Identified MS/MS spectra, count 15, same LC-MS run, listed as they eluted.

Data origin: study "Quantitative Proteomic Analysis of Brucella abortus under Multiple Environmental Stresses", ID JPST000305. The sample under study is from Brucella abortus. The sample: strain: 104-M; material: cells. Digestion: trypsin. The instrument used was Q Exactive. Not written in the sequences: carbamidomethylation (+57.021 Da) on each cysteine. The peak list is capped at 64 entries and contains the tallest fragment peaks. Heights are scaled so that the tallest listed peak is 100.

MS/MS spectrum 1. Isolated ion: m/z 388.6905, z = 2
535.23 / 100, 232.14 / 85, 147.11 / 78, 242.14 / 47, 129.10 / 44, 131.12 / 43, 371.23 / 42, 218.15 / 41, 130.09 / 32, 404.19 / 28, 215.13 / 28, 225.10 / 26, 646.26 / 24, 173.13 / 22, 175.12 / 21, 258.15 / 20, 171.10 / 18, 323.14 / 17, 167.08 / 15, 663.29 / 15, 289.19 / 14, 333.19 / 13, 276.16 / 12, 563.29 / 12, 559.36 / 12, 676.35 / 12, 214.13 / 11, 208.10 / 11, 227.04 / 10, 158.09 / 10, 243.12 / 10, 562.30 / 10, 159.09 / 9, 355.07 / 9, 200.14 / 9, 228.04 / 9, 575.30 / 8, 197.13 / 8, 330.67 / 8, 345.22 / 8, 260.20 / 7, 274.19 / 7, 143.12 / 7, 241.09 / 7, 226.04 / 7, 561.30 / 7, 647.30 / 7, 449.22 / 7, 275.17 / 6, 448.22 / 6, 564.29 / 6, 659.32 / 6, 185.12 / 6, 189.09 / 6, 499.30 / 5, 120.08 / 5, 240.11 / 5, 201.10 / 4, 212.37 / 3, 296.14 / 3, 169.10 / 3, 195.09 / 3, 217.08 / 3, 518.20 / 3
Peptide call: LQMGDGR
Probability: 99%
Could also be: none in contention
Modified residues: none
Share of listed intensity explained: 29%
Precursor neutral mass: 775.366 Da
Matched peaks: {"y1": 175.12, "y2": 232.14, "y4": 404.19, "y5": 535.23, "y6": 663.29, "y1-NH3": 158.09, "y2-H2O": 214.13, "y5-NH3": 518.20, "y6-NH3": 646.26, "y6-H2O 2+": 323.14}

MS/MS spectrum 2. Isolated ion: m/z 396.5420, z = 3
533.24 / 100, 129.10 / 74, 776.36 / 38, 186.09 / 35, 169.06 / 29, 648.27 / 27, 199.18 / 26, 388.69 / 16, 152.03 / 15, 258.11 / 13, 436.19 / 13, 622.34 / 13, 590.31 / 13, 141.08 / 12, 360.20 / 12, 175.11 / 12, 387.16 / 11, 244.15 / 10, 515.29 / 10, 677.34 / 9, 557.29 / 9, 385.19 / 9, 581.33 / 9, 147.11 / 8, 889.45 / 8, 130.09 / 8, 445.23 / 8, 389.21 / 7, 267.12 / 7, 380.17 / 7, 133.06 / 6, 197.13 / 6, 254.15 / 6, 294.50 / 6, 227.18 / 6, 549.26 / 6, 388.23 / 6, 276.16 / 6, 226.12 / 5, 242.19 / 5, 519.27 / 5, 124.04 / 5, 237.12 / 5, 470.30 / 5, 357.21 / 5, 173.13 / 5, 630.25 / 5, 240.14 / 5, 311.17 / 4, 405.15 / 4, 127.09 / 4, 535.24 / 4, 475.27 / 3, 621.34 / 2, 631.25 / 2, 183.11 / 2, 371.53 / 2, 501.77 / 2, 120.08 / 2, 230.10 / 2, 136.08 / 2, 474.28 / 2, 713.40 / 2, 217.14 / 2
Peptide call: GQIIKDPCEK
Probability: 99%
Could also be: none in contention
Modified residues: only the fixed ones
Share of listed intensity explained: 48%
Precursor neutral mass: 1186.604 Da
Matched peaks: {"y1": 147.11, "y2": 276.16, "y3": 436.19, "y4": 533.24, "y4 2+": 267.12, "y5": 648.27, "y6": 776.36, "y6 2+": 388.69, "y7": 889.45, "y7 2+": 445.23, "y8 2+": 501.77, "b2": 186.09, "y5-H2O": 630.25, "y5-NH3": 631.25, "y6-NH3 2+": 380.17, "y9-NH3 2+": 557.29, "b2-NH3": 169.06, "int. II": 227.18, "int. IK": 242.19, "int. IKD": 357.21, "int. IIKD": 470.30}

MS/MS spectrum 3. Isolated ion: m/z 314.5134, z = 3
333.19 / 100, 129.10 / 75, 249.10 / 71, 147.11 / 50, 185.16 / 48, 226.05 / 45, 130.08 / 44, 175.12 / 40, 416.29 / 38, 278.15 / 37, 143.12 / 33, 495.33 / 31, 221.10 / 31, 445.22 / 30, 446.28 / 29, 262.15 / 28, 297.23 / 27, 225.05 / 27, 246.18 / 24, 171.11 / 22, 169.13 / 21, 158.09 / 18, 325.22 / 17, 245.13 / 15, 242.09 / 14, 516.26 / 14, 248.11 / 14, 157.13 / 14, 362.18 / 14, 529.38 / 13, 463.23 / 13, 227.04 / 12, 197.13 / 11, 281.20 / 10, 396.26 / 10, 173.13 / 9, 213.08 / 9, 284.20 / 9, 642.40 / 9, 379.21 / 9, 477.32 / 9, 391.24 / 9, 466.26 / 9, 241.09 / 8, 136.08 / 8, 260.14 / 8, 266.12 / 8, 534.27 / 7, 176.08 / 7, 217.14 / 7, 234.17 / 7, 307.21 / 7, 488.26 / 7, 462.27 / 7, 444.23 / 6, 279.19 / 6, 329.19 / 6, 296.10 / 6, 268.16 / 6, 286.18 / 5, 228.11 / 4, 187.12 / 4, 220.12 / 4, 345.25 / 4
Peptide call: QHLTAIMK
Probability: 99%
Could also be: none in contention
Modified residues: none
Share of listed intensity explained: 30%
Precursor neutral mass: 940.518 Da
Matched peaks: {"y1": 147.11, "y2": 278.15, "y3": 391.24, "y4": 462.27, "b2": 266.12, "b3": 379.21, "y1-H2O": 129.10, "y1-NH3": 130.08, "y2-H2O": 260.14, "b2-H2O": 248.11, "b2-NH3": 249.10, "b3-NH3": 362.18, "b4-NH3": 463.23, "b5-NH3": 534.27, "int. LTA": 286.18}
Looks chimeric with: GLKPVLASR, charge 3, m/z 314.20; its peaks: b2 171.11, y1 175.12, y2 262.15, y3 333.19, b4 396.26, y4 446.28, b5 495.33, y6 642.40

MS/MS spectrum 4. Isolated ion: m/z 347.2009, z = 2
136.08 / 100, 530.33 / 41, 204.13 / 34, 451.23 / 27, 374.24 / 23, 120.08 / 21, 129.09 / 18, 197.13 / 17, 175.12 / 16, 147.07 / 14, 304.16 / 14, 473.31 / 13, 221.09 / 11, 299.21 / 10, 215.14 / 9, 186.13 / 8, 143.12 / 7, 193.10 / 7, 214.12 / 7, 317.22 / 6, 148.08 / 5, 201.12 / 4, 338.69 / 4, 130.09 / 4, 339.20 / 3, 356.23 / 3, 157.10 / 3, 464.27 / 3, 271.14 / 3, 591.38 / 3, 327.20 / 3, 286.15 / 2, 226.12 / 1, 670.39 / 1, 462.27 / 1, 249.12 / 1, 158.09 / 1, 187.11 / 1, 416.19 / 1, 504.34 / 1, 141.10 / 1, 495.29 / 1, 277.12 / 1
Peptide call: YGVGIGK
Probability: 99%
Could also be: none in contention
Modified residues: none
Share of listed intensity explained: 61%
Precursor neutral mass: 692.387 Da
Matched peaks: {"y2": 204.13, "y3": 317.22, "y4": 374.24, "y5": 473.31, "y6": 530.33, "b2": 221.09, "y1-NH3": 130.09, "y2-H2O": 186.13, "y2-NH3": 187.11, "y3-H2O": 299.21, "y4-H2O": 356.23, "a2": 193.10, "precursor-NH3 2+": 338.69, "int. GV": 157.10, "int. GVG": 214.12, "int. GVGI": 327.20, "Imm-Y": 136.08}

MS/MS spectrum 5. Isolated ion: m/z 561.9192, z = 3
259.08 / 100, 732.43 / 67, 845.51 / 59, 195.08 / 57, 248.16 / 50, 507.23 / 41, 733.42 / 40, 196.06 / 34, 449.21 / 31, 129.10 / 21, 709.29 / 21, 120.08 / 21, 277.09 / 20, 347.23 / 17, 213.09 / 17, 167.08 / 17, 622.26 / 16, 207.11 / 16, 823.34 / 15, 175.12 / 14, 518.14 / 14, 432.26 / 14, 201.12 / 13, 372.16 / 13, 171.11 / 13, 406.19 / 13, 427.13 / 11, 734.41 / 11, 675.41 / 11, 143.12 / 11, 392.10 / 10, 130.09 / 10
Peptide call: ISFQGEAGANSDTACR
Probability: 90%
Could also be: none in contention
Modified residues: only the fixed ones
Share of listed intensity explained: 19%
Precursor neutral mass: 1682.736 Da
Matched peaks: {"y1": 175.12, "y3": 406.19, "y4": 507.23, "y5": 622.26, "y6": 709.29, "y7": 823.34, "b2": 201.12, "Imm-F": 120.08}

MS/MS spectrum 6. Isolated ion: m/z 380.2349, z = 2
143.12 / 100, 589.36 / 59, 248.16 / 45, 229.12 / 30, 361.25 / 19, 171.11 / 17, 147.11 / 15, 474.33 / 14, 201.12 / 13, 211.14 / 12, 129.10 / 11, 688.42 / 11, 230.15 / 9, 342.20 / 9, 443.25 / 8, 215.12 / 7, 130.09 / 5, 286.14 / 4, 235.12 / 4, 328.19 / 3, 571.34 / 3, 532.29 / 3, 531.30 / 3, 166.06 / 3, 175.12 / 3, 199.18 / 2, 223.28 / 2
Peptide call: AVDLLTK
Probability: 99%
Could also be: none in contention
Modified residues: none
Share of listed intensity explained: 91%
Precursor neutral mass: 758.455 Da
Matched peaks: {"y1": 147.11, "y2": 248.16, "y3": 361.25, "y4": 474.33, "y5": 589.36, "y6": 688.42, "b2": 171.11, "b3": 286.14, "y1-H2O": 129.10, "y1-NH3": 130.09, "y2-H2O": 230.15, "y5-H2O": 571.34, "a2": 143.12, "int. DL-CO": 201.12, "int. DL": 229.12, "int. VDL": 328.19, "int. DLL": 342.20, "int. DLLT": 443.25}

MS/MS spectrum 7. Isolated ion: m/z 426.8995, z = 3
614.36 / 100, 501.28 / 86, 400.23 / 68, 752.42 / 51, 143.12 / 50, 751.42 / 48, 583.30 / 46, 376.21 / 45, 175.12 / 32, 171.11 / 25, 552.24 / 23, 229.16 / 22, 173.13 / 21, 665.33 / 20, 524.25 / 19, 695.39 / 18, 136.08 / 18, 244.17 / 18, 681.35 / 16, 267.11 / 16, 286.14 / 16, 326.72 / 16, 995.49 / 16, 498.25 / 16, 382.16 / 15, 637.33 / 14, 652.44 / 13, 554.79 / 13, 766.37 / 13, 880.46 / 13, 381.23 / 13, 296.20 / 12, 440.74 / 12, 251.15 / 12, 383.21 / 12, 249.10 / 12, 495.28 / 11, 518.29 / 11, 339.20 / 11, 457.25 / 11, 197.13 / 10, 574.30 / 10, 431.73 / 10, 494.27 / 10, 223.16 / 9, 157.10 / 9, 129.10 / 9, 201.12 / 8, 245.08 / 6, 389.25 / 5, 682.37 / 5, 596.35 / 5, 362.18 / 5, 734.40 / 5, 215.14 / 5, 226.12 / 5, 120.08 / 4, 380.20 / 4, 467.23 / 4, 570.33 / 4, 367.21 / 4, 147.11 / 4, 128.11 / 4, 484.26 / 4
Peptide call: LGLDEHLTPQR
Probability: 99%
Could also be: none in contention
Modified residues: none
Share of listed intensity explained: 65%
Precursor neutral mass: 1277.677 Da
Matched peaks: {"y1": 175.12, "y3": 400.23, "y4": 501.28, "y5": 614.36, "y6": 751.42, "y6 2+": 376.21, "y7": 880.46, "y7 2+": 440.74, "y8": 995.49, "y8 2+": 498.25, "y9 2+": 554.79, "y10 2+": 583.30, "b2": 171.11, "b6": 665.33, "y3-NH3": 383.21, "y5-H2O": 596.35, "y6-NH3": 734.40, "y6-H2O 2+": 367.21, "y7-H2O 2+": 431.73, "y10-H2O 2+": 574.30, "a2": 143.12, "a6": 637.33, "int. LT-H2O": 197.13, "int. LT": 215.14, "int. HL-CO": 223.16, "int. PQ": 226.12, "int. DE": 245.08, "int. EH-H2O": 249.10, "int. HL": 251.15, "int. EH": 267.11, "int. GLD": 286.14, "int. EHL-H2O": 362.18, "int. EHL": 380.20}

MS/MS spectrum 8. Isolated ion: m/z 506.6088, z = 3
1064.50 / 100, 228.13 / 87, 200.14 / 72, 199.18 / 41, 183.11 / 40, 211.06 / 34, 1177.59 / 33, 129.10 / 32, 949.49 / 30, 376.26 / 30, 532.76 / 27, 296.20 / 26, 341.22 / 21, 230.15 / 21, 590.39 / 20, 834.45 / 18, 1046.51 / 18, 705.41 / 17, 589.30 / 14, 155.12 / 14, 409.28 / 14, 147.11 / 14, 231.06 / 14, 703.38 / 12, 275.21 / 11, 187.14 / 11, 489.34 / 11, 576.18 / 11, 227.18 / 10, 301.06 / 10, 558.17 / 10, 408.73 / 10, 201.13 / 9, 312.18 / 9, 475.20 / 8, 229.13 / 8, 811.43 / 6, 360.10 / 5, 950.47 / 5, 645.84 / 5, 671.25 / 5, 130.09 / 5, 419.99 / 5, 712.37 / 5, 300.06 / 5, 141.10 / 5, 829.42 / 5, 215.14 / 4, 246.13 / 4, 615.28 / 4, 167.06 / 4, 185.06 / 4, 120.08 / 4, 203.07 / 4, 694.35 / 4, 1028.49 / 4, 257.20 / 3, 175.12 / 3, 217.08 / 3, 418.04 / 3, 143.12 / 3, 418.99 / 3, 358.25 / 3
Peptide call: INLIDDEDTITKK
Probability: 99%
Could also be: none in contention
Modified residues: none
Share of listed intensity explained: 71%
Precursor neutral mass: 1516.805 Da
Matched peaks: {"y1": 147.11, "y2": 275.21, "y3": 376.26, "y4": 489.34, "y5": 590.39, "y6": 705.41, "y7": 834.45, "y8": 949.49, "y9": 1064.50, "y9 2+": 532.76, "y10": 1177.59, "y10 2+": 589.30, "y11 2+": 645.84, "b2": 228.13, "b3": 341.22, "y1-H2O": 129.10, "y1-NH3": 130.09, "y2-H2O": 257.20, "y3-H2O": 358.25, "y7-H2O 2+": 408.73, "y9-H2O": 1046.51, "y12-NH3 2+": 694.35, "a2": 200.14, "int. TI-CO": 187.14, "int. LI-CO": 199.18, "int. DD-CO": 203.07, "int. TI": 215.14, "int. DT": 217.08, "int. LI": 227.18, "int. TK": 230.15, "int. DD": 231.06, "int. DDE": 360.10}

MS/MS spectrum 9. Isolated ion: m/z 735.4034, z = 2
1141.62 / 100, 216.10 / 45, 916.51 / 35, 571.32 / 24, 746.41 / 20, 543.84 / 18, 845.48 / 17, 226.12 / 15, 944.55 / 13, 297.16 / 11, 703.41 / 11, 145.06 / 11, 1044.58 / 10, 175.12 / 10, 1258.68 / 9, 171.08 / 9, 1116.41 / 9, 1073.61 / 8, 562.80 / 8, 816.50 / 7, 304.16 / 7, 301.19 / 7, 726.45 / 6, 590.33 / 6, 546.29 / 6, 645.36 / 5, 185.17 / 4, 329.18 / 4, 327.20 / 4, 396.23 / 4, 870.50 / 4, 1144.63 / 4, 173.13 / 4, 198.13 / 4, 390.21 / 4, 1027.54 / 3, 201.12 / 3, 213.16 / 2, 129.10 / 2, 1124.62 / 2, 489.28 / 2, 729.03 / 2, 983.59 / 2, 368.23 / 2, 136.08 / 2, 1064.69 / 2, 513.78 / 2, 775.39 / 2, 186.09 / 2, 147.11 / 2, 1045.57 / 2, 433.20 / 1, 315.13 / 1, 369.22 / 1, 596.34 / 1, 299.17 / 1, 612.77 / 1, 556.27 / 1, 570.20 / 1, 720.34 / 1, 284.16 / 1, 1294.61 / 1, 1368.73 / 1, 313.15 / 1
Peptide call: SGALPQAVTVLEER
Probability: 99%
Could also be: none in contention
Modified residues: none
Share of listed intensity explained: 68%
Precursor neutral mass: 1468.792 Da
Matched peaks: {"y1": 175.12, "y2": 304.16, "y3": 433.20, "y4": 546.29, "y5": 645.36, "y6": 746.41, "y7": 845.48, "y8": 916.51, "y10": 1141.62, "y10 2+": 571.32, "b2": 145.06, "b3": 216.10, "b4": 329.18, "y9-NH3": 1027.54, "y9-H2O 2+": 513.78, "y10-NH3 2+": 562.80, "a4": 301.19, "int. VT-CO": 173.13, "int. PQ-CO": 198.13, "int. VT": 201.12, "int. PQ": 226.12, "int. PQA": 297.16, "int. QAV": 299.17, "int. PQAV": 396.23, "int. PQAVTV": 596.34}
Looks chimeric with: LVNAEQILTVTNR, charge 2, m/z 735.92; its peaks: b2 213.16, b3 327.20, y3 390.21, y4 489.28, y5 590.33, y6 703.41, y7 816.50, y8 944.55, y11 1258.68

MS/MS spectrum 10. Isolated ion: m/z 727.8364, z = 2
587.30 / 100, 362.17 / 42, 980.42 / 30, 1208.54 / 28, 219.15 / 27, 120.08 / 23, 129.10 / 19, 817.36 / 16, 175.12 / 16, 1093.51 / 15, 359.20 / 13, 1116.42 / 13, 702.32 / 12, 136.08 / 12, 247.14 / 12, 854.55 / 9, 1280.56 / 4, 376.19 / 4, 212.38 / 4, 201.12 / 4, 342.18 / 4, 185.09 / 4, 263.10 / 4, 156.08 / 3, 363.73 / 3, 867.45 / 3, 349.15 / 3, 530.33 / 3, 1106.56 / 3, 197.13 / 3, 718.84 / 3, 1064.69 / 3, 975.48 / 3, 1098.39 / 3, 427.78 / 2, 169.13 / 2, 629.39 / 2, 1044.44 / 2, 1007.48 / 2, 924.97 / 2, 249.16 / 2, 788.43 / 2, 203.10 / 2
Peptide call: VFDLYDDPMPSR
Probability: 99%
Could also be: none in contention
Modified residues: none
Share of listed intensity explained: 76%
Precursor neutral mass: 1453.658 Da
Matched peaks: {"y1": 175.12, "y3": 359.20, "y5": 587.30, "y7": 817.36, "y8": 980.42, "y9": 1093.51, "y10": 1208.54, "b2": 247.14, "b3": 362.17, "b11": 1280.56, "y3-NH3": 342.18, "a2": 219.15, "precursor-H2O 2+": 718.84, "int. PS": 185.09, "int. FD": 263.10, "int. FDL": 376.19, "Imm-F": 120.08, "Imm-Y": 136.08}

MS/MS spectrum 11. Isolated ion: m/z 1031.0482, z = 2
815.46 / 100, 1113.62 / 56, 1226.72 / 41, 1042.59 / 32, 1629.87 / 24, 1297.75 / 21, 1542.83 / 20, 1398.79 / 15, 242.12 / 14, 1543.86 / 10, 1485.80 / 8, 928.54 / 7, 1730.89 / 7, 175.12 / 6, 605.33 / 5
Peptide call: TASATSGSTALANIPLTSIER
Probability: 99%
Could also be: none in contention
Modified residues: none
Share of listed intensity explained: 96%
Precursor neutral mass: 2060.082 Da
Matched peaks: {"y1": 175.12, "y5": 605.33, "y7": 815.46, "y8": 928.54, "y9": 1042.59, "y10": 1113.62, "y11": 1226.72, "y12": 1297.75, "y13": 1398.79, "y14": 1485.80, "y15": 1542.83, "y16": 1629.87, "b3-H2O": 242.12}

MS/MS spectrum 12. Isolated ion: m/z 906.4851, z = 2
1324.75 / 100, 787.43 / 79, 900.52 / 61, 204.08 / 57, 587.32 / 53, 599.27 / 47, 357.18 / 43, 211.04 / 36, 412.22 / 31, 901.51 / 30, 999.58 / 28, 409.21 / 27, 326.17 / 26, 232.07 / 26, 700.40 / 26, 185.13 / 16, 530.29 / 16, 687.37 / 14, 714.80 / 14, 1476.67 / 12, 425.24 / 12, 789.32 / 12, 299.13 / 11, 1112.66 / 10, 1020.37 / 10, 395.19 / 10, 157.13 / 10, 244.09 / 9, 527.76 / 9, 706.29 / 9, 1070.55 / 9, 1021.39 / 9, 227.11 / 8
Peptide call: LAGDMPDLVISLGPAGSAK
Probability: 99%
Could also be: none in contention
Modified residues: none
Share of listed intensity explained: 55%
Precursor neutral mass: 1810.956 Da
Matched peaks: {"y6": 530.29, "y7": 587.32, "y8": 700.40, "y9": 787.43, "y10": 900.52, "y11": 999.58, "y14": 1324.75, "b2": 185.13, "b4": 357.18, "a2": 157.13, "int. AGD": 244.09, "int. PDL": 326.17, "int. PDLV": 425.24}

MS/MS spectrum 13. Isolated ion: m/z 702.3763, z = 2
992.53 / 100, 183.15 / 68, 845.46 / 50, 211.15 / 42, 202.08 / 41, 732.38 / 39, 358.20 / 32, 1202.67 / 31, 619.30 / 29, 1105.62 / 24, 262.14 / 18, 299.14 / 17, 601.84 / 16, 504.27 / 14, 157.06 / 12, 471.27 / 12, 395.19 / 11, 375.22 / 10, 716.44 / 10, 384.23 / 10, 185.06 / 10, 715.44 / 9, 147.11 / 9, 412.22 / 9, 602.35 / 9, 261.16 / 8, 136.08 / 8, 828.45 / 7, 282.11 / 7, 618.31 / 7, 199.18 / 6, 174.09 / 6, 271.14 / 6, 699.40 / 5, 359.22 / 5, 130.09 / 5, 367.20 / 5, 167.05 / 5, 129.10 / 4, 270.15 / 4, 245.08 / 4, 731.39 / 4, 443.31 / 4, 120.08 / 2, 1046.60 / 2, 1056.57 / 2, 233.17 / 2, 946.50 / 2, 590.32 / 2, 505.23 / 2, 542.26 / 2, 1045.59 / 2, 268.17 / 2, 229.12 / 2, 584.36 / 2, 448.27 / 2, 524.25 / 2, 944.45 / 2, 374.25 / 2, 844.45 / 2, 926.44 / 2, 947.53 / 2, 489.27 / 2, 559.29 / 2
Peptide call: SNPLFLLDEIDK
Probability: 99%
Could also be: none in contention
Modified residues: none
Share of listed intensity explained: 82%
Precursor neutral mass: 1402.738 Da
Matched peaks: {"y1": 147.11, "y2": 262.14, "y3": 375.22, "y4": 504.27, "y5": 619.30, "y6": 732.38, "y7": 845.46, "y8": 992.53, "y9": 1105.62, "y10": 1202.67, "y10 2+": 601.84, "b2": 202.08, "b3": 299.14, "b4": 412.22, "b5": 559.29, "y1-H2O": 129.10, "y1-NH3": 130.09, "y3-NH3": 358.20, "b2-NH3": 185.06, "b3-NH3": 282.11, "b4-NH3": 395.19, "b5-NH3": 542.26, "a2": 174.09, "a3": 271.14, "a4": 384.23, "int. PL-CO": 183.15, "int. PL": 211.15, "int. LD": 229.12, "int. LF-CO": 233.17, "int. DE": 245.08, "int. LF": 261.16, "int. LFL": 374.25, "Imm-F": 120.08}

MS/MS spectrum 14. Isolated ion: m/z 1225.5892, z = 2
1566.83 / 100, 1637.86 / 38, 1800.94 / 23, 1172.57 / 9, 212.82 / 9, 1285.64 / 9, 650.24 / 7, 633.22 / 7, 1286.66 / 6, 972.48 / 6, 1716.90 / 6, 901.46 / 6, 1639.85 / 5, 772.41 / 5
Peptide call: GDAENYYAPALLEAAENSPWLR
Probability: 90%
Could also be: none in contention
Modified residues: none
Share of listed intensity explained: 89%
Precursor neutral mass: 2449.164 Da
Matched peaks: {"y6": 772.41, "y7": 901.46, "y8": 972.48, "y10": 1172.57, "y11": 1285.64, "y14": 1566.83, "y15": 1637.86, "y16": 1800.94, "b6": 650.24, "b6-NH3": 633.22}

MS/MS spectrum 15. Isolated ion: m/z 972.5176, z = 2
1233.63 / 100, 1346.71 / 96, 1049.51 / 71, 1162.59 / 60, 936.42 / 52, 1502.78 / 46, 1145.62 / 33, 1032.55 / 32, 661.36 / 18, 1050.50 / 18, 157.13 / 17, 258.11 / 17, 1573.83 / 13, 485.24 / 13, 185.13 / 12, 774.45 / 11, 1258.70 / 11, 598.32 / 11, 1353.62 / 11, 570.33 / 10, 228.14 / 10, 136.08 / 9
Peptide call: AIGEAGVLALICDSTNALR
Probability: 99%
Could also be: none in contention
Modified residues: only the fixed ones
Share of listed intensity explained: 79%
Precursor neutral mass: 1943.021 Da
Matched peaks: {"y6": 661.36, "y8": 936.42, "y9": 1049.51, "y10": 1162.59, "y11": 1233.63, "y12": 1346.71, "y14": 1502.78, "y15": 1573.83, "b2": 185.13, "b7": 598.32, "a2": 157.13, "a7": 570.33, "int. AGV": 228.14, "int. GEA": 258.11}